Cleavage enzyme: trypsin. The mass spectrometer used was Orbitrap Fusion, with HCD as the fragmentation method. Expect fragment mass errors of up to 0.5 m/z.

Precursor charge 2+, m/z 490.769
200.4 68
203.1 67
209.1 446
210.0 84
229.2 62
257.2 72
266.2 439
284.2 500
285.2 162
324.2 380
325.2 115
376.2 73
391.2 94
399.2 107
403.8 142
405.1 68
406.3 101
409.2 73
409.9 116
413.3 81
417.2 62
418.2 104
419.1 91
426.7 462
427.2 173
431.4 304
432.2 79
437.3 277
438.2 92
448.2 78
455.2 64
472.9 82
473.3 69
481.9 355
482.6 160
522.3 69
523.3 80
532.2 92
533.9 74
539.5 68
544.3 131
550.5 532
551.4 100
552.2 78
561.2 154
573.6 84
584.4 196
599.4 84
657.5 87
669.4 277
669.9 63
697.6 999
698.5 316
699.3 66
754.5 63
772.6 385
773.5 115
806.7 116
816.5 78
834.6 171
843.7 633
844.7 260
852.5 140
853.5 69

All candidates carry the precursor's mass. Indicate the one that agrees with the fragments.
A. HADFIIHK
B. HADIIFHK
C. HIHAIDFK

B, sequence HADIIFHK.

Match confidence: very high, 99%
Fragment annotation: 284.2 [y2+], 431.4 [y3+], 544.3 [y4+], 657.5 [y5+], 772.6 [y6+], 843.7 [y7+], 209.1 [b2+], 324.2 [b3+], 437.3 [b4+], 550.5 [b5+], 697.6 [b6+], 834.6 [b7+], 266.2 [y2-H2O+], 754.5 [y6-H2O+], 816.5 [b7-H2O+], 413.3 [y3-H2O+ or y7-H2O++], 481.9 [p-H2O++], 438.2 [b4+ 13C], 551.4 [b5+ 13C], 698.5 [b6+ 13C], 773.5 [y6+ 13C], 844.7 [y7+ 13C]